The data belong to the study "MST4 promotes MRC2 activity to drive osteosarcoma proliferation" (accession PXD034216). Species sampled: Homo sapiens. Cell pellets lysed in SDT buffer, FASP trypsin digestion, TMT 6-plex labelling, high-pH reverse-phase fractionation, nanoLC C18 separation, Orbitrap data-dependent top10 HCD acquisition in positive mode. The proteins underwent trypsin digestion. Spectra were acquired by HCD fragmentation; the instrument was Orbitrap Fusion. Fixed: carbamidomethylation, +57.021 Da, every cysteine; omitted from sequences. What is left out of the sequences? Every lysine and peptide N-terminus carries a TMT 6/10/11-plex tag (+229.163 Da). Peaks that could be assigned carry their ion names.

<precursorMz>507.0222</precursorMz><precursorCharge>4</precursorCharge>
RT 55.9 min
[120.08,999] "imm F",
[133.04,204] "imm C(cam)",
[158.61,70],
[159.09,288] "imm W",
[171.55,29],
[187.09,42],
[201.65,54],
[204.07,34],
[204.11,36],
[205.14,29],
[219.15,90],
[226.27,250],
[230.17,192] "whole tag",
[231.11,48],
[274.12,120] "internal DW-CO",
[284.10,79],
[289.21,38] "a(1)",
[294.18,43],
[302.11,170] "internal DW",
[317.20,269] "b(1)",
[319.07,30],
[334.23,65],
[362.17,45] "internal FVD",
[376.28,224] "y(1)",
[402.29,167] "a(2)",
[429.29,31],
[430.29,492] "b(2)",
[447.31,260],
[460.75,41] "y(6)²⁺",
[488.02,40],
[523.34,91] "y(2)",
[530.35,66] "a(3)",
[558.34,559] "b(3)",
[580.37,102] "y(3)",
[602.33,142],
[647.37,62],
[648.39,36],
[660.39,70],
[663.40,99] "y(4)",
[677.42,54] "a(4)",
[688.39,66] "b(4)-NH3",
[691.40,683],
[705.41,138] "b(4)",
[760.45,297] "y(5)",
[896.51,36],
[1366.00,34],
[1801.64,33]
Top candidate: SIQFVDWCPT(-h2o)GFK
Reliability: 90%
Elemental formula: C90[13C]8H143N19[15N]2O23S | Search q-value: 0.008 | Order taken from the database: V5-W7